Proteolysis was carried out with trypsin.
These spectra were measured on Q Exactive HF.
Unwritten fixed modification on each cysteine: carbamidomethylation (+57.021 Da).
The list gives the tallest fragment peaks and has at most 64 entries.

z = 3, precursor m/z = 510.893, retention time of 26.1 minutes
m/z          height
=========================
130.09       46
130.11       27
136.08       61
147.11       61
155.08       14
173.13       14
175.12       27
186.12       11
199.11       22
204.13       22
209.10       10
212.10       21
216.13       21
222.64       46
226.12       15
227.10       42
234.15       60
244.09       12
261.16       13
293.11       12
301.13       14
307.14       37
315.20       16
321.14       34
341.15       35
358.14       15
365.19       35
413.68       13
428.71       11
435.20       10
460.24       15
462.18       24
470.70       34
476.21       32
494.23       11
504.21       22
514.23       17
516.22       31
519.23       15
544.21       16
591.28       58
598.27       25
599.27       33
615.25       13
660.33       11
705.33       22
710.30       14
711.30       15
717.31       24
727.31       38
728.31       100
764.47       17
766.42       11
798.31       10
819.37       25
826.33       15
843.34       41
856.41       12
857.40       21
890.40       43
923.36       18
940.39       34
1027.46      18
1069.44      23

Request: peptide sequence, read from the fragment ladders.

The precursor ion at m/z 510.893 carries charge 3+, so its neutral mass is 1529.657 Da.

From the C-terminus, the y series, with water plus one proton (19.018) as its origin:
y1 147.11: +128.09 = K
y2 234.15: +87.04 = S
y3 365.19: +131.04 = M
y4 494.23: +129.04 = E
y5 591.28: +97.05 = P
y6 705.33: +114.05 = N
y7 819.37: +114.04 = N
y8 890.40: +71.03 = A
y9 1027.46: +137.06 = H
Last y ion to MH+: 503.20 = a gap (residues unknown)

b series, read from the N-terminus, beginning at a proton (1.007):
b2 155.08: +154.07 = maybe G + P; order not shown
b3 212.10: +57.02 = G
b4 341.15: +129.05 = E
b5 504.21: +163.06 = Y
b ion 940.39: +436.18 = a gap (residues unknown)

That gives <154.07>GEYHANNPEMSK; these steps do not settle the rest.

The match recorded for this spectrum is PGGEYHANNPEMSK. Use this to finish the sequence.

154.07 Da is PG, whose residues add up to 154.074.
The peptide's calculated mass is 1529.657 Da.

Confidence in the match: very high, 99%
Matched peaks:
  130.09 y1-17
  136.08 imm(Y)
  147.11 y1
  155.08 b2
  199.11 PE-28 internal
  209.10 HA internal
  212.10 b3
  216.13 y2-18
  227.10 PE internal
  234.15 y2
  244.09 GGE internal
  293.11 EY internal
  301.13 YH internal
  321.14 b6^2
  341.15 b4
  358.14 PEM internal
  365.19 y3
  413.68 b8^2
  462.18 b9-17^2
  470.70 b9^2
  476.21 y4-18
  494.23 y4
  504.21 b5
  514.23 y9^2
  519.23 b10^2
  591.28 y5
  705.33 y6
  717.31 y13^2
  819.37 y7
  890.40 y8
  923.36 b9-17
  940.39 b9
  1027.46 y9